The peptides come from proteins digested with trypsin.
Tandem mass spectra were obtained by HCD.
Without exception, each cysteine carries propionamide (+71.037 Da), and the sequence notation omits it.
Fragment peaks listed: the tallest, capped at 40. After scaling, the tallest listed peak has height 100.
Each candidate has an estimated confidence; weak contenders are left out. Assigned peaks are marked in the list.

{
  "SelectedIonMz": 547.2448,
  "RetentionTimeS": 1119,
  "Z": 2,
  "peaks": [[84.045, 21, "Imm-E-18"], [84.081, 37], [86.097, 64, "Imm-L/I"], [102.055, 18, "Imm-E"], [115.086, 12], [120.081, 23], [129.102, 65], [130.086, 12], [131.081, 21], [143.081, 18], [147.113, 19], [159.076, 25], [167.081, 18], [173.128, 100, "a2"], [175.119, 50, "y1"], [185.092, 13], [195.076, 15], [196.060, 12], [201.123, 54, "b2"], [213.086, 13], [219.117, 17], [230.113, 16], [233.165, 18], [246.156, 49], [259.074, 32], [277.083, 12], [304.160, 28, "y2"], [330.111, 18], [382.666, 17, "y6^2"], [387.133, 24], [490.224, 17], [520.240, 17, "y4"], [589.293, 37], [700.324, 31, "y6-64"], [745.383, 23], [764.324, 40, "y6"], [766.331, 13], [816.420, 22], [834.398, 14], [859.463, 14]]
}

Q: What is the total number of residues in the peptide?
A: 9 residues.

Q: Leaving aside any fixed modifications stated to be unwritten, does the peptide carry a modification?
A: Yes, it has oxidation on M5.

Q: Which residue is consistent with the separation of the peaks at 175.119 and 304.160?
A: A gap of 129.041 fits glutamate (E), residue mass 129.043.

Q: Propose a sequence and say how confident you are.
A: {"SLEPM[Oxidation]TDER": "firm"}

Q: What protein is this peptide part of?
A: PDZ domain-containing protein (PANT1444_LOCUS1684, A0A7S0DYT5, Phaeocystis antarctica), residues 101 to 109.

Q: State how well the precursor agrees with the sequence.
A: The computed m/z is 547.2451; the error is therefore -0.6 ppm.

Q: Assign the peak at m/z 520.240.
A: At m/z 520.240: y4, corresponding to the last 4 residues (TDER), charge 1+.

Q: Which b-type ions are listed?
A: b2.